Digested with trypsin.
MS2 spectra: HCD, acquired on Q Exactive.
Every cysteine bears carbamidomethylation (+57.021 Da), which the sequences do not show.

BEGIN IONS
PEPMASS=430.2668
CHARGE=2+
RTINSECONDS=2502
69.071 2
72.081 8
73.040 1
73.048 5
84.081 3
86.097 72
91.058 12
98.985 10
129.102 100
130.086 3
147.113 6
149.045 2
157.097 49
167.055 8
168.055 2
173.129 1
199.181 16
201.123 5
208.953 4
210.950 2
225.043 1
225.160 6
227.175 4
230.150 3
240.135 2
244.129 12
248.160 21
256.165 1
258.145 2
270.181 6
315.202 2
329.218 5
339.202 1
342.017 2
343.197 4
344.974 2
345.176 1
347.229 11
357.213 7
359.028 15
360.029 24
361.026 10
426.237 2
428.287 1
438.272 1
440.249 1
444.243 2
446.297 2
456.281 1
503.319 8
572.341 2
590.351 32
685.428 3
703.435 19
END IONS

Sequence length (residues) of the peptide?
Residues: 8.

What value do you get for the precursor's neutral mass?
It comes to 858.519 Da, via (m/z − 1.00728) × 2.

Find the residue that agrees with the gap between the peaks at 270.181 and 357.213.
For a gap of 87.032, the match is serine (S), with residue mass 87.032.

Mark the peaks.
y1 +K 147.113 | y2 +T 248.160 | y3 +V 347.229 | y4 +V 446.297 | y5 +G 503.319 | y6 +S 590.351 | y7 +L 703.435 | b1 +[Carbamyl]-I 157.097 | b2 +L 270.181 | b3 +S 357.213 | y1-NH3 130.086 | y2-H2O 230.150 | y4-H2O 428.287 | y6-H2O 572.341 | y7-H2O 685.428 | b3-H2O 339.202 | a1 129.102 | a3 329.218 | LS-CO internal 173.129 | LS internal 201.123 | LSG-H2O internal 240.135 | SGV internal 244.129 | GVV internal 256.165 | LSG internal 258.145 | SGVV internal 343.197 | Imm-V 72.081 | Imm-K-NH3 84.081 | Imm-L/I 86.097

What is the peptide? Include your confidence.
1. [Carbamyl]-ILSGVVTK | 90%

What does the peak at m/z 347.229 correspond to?
m/z 347.229 represents y3, namely the last 3 residues (VTK), charge 1+.

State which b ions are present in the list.
b1, b2 and b3.

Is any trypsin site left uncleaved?
Zero.